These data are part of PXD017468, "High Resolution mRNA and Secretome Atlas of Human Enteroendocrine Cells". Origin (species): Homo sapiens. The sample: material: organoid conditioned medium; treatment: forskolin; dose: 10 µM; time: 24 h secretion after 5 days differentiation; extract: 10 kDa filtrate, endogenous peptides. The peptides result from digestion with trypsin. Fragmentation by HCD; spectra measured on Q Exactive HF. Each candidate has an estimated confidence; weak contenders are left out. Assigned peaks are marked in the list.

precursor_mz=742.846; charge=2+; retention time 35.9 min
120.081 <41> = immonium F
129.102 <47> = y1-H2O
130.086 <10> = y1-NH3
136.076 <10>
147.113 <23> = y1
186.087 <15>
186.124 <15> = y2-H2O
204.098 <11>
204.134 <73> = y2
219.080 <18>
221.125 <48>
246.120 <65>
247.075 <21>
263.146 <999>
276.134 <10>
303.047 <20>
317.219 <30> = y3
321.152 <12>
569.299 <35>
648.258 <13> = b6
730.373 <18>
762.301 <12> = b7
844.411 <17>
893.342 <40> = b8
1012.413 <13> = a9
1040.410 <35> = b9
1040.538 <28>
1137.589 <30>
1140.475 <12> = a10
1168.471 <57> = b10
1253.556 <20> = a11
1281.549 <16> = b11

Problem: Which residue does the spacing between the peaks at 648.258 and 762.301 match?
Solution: Between the peaks lies a gap of 114.043, matching asparagine (N), for which the residue mass is 114.043.

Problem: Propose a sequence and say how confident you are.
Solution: SSSRDDNMFQIGK - confident

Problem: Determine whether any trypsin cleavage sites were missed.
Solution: Yes: after R4 (1 in all).

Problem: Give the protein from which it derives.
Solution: Activated RNA polymerase II transcriptional coactivator p15 (SUB1, P53999), residues 56 to 68.

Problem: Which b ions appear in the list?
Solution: b6, b7, b8, b9, b10 and b11.

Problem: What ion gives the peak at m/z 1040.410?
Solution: The signal at m/z 1040.410 is annotated b9: the first 9 residues (SSSRDDNMF), charge 1+.